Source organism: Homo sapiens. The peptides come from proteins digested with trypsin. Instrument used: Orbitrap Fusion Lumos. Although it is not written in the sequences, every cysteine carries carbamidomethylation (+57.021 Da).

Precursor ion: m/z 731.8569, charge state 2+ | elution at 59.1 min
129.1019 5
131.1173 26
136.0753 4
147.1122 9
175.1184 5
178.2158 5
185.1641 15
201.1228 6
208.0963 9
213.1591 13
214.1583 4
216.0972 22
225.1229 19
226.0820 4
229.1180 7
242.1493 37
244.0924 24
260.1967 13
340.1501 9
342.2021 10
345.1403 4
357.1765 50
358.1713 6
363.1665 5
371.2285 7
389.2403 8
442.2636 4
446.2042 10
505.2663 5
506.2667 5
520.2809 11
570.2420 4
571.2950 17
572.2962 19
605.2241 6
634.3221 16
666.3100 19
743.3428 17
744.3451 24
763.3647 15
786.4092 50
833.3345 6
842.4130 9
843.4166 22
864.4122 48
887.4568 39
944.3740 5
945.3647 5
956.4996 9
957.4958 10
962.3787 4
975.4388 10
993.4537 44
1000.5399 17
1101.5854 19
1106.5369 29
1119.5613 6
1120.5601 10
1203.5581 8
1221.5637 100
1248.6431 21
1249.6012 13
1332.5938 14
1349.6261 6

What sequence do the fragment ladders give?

The precursor's neutral mass is 1461.699 Da, given m/z 731.8569 and charge 2+.

The y series is read from the C-terminus and starts from water plus a proton (19.018):
y1 147.1122: +128.0944 = K
y2 260.1967: +113.0845 = L/I
y3 389.2403: +129.0436 = E
y4 520.2809: +131.0406 = M
y5 634.3221: +114.0412 = N
y6 763.3647: +129.0426 = E
y7 864.4122: +101.0475 = T
y8 993.4537: +129.0415 = E
y9 1106.5369: +113.0832 = L/I
y10 1221.5637: +115.0268 = D
y11 1349.6261: +128.0624 = Q
Final y -> MH+: 113.08 = L/I

Starting from a proton (1.007), the b series reads from the N-terminus:
b2 242.1493: +241.1420 = a gap, perhaps L/I + Q
b3 357.1765: +115.0272 = D

Match: IQDLETENMELK, calculated mass 1461.702 Da. The mass differences alone cannot distinguish L from I.

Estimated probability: 99%
Identified fragments: y1-H2O 129.1019 | y1 147.1122 | int(DL-CO) 201.1228 | int(QD-CO) 216.0972 | b2-NH3 225.1229 | int(DL) 229.1180 | b2 242.1493 | int(QD) 244.0924 | y2 260.1967 | b3-NH3 340.1501 | int(TEN) 345.1403 | b3 357.1765 | y3-H2O 371.2285 | y3 389.2403 | y4 520.2809 | y5 634.3221 | y11-H2O^2 666.3100 | y6 763.3647 | y7 864.4122 | y8-H2O 975.4388 | y8 993.4537 | y9 1106.5369 | y10-H2O 1203.5581 | y10 1221.5637 | y11-NH3 1332.5938 | y11 1349.6261
Apparently also in the isolation window: IVEYLVGDGPQNR/2 at m/z 730.38, with y1 175.1184 | b2 213.1591 | b3 342.2021 | b4 505.2663 | y5 571.2950 | y7 743.3428 | y8 842.4130